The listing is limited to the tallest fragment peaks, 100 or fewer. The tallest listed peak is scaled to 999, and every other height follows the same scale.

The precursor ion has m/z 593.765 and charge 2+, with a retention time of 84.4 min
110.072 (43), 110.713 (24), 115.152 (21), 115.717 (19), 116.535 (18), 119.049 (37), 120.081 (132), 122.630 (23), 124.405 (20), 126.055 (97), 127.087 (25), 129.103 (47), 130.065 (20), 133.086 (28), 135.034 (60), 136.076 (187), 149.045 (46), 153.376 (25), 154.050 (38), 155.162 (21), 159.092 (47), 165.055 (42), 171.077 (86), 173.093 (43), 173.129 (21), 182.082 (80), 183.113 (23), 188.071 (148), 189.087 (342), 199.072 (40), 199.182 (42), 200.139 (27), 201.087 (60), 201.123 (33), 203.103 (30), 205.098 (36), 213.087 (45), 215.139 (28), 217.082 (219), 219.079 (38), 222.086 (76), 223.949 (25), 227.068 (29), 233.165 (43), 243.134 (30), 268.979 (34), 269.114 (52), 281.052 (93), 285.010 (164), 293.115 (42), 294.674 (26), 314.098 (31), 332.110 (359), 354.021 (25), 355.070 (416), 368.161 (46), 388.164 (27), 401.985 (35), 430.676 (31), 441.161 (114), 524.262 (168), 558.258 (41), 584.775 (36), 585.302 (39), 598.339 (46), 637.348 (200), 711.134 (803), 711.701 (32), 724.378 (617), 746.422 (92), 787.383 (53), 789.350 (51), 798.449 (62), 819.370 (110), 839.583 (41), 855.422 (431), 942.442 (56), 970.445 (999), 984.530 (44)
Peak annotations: y1 = 205.098; y2 = 368.161; y3 = 524.262; y4 = 637.348; y5 = 724.378; y6 = 855.422; y7 = 970.445; b2 = 217.082; b3 = 332.110; b7 = 819.370; b2-H2O = 199.072; b3-H2O = 314.098; a2 = 189.087; int SI-CO = 173.129; int SI-H2O = 183.113; int SI = 201.123; int MS = 219.079; imm Y = 136.076; imm W = 159.092
Possible identities:
1. SEDMSIRYW, probability 0.99
Modifications: none | Theoretical neutral mass: 1185.5125 Da | Explained intensity: 49% | Cleavages seen: 7 of 8 | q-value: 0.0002 | Neutral mass: 1185.515 Da | Order not fixed by the main ion series: S1-E2

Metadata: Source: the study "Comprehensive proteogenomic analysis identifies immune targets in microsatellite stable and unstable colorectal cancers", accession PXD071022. Taxonomy: Homo sapiens. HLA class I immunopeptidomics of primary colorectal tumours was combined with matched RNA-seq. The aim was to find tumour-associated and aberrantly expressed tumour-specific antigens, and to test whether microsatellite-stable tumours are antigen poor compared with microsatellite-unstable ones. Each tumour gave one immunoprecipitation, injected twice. Conditions of this sample: material: primary tumor tissue (colon); clinical group: colorectal signet ring cell carcinoma; extract: HLA class I peptides (W6/32 immunoprecipitation). Which protease was used? None; the peptides were measured undigested. Instrument of acquisition: Orbitrap Ascend.